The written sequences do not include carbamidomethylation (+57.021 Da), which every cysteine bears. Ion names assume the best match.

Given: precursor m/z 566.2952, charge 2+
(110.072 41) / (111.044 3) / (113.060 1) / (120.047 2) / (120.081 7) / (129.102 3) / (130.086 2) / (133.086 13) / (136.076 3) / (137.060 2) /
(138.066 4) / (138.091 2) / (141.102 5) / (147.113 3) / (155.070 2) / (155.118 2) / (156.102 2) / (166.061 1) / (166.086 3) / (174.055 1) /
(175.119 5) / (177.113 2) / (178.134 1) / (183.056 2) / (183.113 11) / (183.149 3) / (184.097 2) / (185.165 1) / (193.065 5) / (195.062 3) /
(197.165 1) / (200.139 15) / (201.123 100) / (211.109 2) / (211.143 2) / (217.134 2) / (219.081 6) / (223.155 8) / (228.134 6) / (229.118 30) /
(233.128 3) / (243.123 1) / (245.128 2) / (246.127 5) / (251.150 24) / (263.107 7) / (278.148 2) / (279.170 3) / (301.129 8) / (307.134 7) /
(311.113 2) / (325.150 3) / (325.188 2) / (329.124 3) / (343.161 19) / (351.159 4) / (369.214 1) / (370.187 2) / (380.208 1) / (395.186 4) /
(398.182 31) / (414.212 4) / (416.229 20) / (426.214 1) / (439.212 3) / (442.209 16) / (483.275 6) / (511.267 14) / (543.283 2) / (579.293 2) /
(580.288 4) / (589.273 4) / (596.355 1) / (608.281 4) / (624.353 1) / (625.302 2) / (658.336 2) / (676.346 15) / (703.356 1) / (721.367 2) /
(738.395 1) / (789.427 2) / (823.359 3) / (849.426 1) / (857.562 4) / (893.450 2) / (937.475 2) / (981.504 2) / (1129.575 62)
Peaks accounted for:
110.072: immonium H
120.081: immonium F
136.076: immonium Y
166.086: y1
183.149: internal-LP-CO
200.139: internal-LN-CO
201.123: a2
211.109: b2-H2O
211.143: internal-LP
223.155: internal-HL-CO
228.134: internal-LN
229.118: b2
251.150: internal-HL
279.170: y2
301.129: internal-YH
325.150: b3-H2O
325.188: internal-NLP
343.161: b3
398.182: internal-PYH
414.212: internal-YHL
416.229: y3
511.267: internal-LPYH
579.293: y4
676.346: y5
789.427: y6
Proposed sequence: DLNLPYHLF [very high]
Modifications: none
Formula: C55H78N12O14
Explained intensity: 58%
Backbone bonds with an ion: 7 of 8
Measured neutral mass: 1130.576 Da
Cleavage: one end was not made by the enzyme
Stretches of unproven order: D1-L2

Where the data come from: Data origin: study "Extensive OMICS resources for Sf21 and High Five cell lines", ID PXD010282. Species listed for the study: Spodoptera frugiperda and Trichoplusia ni. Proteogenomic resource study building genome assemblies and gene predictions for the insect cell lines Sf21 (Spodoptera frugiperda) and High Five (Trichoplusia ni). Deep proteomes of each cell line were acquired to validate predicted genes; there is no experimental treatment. Conditions of this sample: strain: Sf21; material: cells; extract: tryptic peptides, high pH reversed-phase prefractionated; method: MaxQuant Andromeda peak list, HCD FTMS. Protein cleavage by trypsin. These are deconvoluted peaks, so an ion of higher charge, the precursor included, can appear at its 1+ m/z.